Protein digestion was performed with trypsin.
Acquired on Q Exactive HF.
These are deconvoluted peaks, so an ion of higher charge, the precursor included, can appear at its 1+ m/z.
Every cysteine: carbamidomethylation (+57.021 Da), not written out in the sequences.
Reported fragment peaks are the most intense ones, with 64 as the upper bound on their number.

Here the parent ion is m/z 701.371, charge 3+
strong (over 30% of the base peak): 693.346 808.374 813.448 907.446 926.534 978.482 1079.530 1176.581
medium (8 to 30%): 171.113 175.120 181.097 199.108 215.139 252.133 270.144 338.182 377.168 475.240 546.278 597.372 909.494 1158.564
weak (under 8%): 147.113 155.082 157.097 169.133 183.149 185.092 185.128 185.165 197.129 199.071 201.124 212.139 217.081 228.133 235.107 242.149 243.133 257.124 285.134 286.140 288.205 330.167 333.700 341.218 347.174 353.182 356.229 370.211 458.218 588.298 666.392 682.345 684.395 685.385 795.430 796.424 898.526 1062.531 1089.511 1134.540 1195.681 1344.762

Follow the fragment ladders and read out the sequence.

Precursor m/z 701.371, charge 3+, neutral mass 2101.091 Da.

y series | from C-terminus | start H2O + H+ (19.018):
y1 175.120: +156.102 = R
y2 338.182: +163.062 = Y
y3 475.240: +137.058 = H
y4 546.278: +71.038 = A
y5 693.346: +147.068 = F
y6 808.374: +115.028 = D
y7 907.446: +99.072 = V
y8 978.482: +71.036 = A
y9 1079.530: +101.048 = T
y10 1176.581: +97.051 = P
The last y ion falls 925.52 short of MH+, which corresponds to a gap (residues unknown)

b ions in order from the N-terminus, measured from a proton (1.007):
b 356.229: +355.222 = a gap (residues unknown)
b 597.372: +241.143 = maybe L/I + Q; order not shown
b 684.395: +87.023 = S
b 813.448: +129.053 = E
b 926.534: +113.086 = L/I
b 1195.681: +269.147 = a gap (residues unknown)

Putting the steps together: [355.222 Da][241.143 Da]SELPTAVDFAHYR. This is not a full sequence. Each L may be isoleucine.

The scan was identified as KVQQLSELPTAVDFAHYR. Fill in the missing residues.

Gap 355.222 -> KVQ (355.222)
Gap 241.143 -> QL (241.143)
Its calculated mass is 2101.096 Da, and the precursor gives 2101.091.

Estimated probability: 0.99
Identified fragments:
1176.581	y10
808.374	y6
926.534	b8
978.482	y8
693.346	y5
813.448	b7
907.446	y7
1079.530	y9
181.097	internal PT-H2O
546.278	y4
1158.564	y10-H2O
175.120	y1
171.113	internal AV
252.133	internal PTA-H2O
475.240	y3
597.372	b5
199.108	internal PT
270.144	internal PTA
215.139	internal EL-CO
909.494	b8-NH3
338.182	y2
201.124	internal LS
796.424	b7-NH3
286.140	internal AVD
458.218	y3-NH3
217.081	internal SE
666.392	b6-H2O
356.229	b3
257.124	internal QQ
330.167	internal LSE
795.430	b7-H2O
684.395	b6
370.211	internal QQL
347.174	y5++
228.133	internal VQ
1195.681	b11
242.149	internal QL
199.071	internal SE-H2O
243.133	internal EL
333.700	b6-H2O++